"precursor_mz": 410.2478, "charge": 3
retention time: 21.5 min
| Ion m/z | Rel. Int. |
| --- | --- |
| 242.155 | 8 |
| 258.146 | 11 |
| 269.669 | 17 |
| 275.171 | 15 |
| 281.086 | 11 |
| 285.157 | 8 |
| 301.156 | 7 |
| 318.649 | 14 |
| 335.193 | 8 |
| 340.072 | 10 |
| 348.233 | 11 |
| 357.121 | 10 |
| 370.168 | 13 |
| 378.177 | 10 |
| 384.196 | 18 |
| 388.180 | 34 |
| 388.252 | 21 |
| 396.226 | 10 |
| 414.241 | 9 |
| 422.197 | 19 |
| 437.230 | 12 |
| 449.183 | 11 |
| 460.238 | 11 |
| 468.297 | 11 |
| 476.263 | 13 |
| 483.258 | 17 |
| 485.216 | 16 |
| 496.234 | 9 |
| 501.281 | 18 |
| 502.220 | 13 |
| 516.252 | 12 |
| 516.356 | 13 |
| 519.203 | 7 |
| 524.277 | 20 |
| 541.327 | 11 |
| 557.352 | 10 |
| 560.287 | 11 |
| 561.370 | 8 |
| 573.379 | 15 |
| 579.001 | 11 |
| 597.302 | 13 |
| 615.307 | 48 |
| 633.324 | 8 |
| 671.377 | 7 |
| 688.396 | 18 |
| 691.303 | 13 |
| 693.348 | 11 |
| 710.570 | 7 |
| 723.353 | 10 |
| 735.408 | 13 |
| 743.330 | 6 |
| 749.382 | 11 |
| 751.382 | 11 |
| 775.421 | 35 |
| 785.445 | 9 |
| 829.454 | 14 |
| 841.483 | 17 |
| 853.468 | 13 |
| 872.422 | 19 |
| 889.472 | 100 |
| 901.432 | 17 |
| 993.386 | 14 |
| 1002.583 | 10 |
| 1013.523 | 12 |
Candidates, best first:
* ILLNSDGKIQK, very high, 99%
PTMs: none
Chemical formula: C54H97N15O17
Error: +2.3 ppm
Matched intensity: 31%
Bond coverage: 7 of 10
Protein match: TonB-linked outer membrane protein, SusC/RagA family (SAMN05444388_10228, A0A1M5IBV6)
Taxon: Flavobacterium johnsoniae
Order not shown by the fragments: Q10-K11
Interpreted peaks:
889.472	y8
775.421	y7
388.180	int SDGK
388.252	y3
688.396	y6
841.483	b8
275.171	y2
573.379	y5
516.356	y4
541.327	b5
258.146	y2-NH3
671.377	y6-NH3

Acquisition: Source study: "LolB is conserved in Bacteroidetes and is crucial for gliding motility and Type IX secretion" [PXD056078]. The sample was taken from Flavobacterium johnsoniae. Enzymatic digestion was performed using trypsin. The mass spectrometer used for acquisition was timsTOF Pro.